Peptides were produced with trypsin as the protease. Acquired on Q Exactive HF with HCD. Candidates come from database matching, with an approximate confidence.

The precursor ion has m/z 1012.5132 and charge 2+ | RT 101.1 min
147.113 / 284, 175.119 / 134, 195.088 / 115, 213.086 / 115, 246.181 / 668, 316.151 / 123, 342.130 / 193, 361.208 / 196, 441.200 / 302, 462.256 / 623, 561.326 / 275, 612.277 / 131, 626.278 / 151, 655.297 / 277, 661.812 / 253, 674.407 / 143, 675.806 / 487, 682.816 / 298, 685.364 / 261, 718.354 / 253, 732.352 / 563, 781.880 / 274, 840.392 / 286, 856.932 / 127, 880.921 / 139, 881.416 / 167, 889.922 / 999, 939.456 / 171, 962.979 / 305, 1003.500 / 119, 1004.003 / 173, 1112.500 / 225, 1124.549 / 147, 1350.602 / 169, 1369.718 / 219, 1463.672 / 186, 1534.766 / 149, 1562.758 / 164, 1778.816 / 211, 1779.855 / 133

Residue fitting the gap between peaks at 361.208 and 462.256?
The interval measures 101.048 and matches threonine (T), residue mass 101.048.

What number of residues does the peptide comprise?
Its length is 17 residues.

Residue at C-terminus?
K, that is, lysine.

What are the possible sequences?
1) VPDEVDWRDTHLVTDVK (99%)

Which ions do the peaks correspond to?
{"147.113": "y1", "246.181": "y2", "361.208": "y3", "462.256": "y4", "561.326": "y5", "674.407": "y6", "1369.718": "y11", "685.364": "y11++", "856.932": "y14++", "962.979": "y16++", "441.200": "b4", "655.297": "b6", "1112.500": "b9", "1350.602": "b11", "675.806": "b11++", "1463.672": "b12", "732.352": "b12++", "1562.758": "b13", "781.880": "b13++", "1778.816": "b15", "889.922": "b15++", "939.456": "b16++", "880.921": "b15-H2O++", "881.416": "b15-NH3++", "1534.766": "a13", "1003.500": "prec-H2O++", "1004.003": "prec-NH3++", "213.086": "internal PD", "316.151": "internal VTD", "342.130": "internal PDE"}

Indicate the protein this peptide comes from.
Cathepsin L-like (cpl-1, O45734, Caenorhabditis elegans), residues 120 to 136.

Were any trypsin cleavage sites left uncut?
1; cleavage was missed after R8.

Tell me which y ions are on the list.
y1, y2, y3, y4, y5, y6, y11, y14 and y16.

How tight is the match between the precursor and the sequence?
Calculation gives m/z 1012.5078, hence an error of +5.3 ppm.